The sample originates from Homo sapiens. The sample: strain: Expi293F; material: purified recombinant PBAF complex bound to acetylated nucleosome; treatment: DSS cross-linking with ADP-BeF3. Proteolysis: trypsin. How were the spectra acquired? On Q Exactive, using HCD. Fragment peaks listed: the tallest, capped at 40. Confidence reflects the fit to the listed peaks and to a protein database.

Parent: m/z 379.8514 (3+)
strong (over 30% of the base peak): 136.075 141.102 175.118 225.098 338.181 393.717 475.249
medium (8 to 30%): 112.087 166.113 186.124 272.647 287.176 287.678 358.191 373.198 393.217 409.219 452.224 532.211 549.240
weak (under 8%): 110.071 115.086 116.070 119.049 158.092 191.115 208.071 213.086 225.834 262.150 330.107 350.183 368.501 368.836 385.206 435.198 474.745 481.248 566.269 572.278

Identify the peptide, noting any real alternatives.
SHLAYNNYR (99%)

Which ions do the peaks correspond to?
immonium H (110.071), immonium R-17 (112.087), immonium Y (136.075), y(1)-17 (158.092), y(1) (175.118), b(2) (225.098), b(3) (338.181), b(4) (409.219), y(3)-17 (435.198), y(3) (452.224), y(4)-17 (549.240), y(4) (566.269), b(5) (572.278)

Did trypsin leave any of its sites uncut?
None.

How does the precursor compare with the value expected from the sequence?
The error is -3.5 ppm relative to the theoretical m/z of 379.8527.

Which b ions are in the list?
b2, b3, b4 and b5.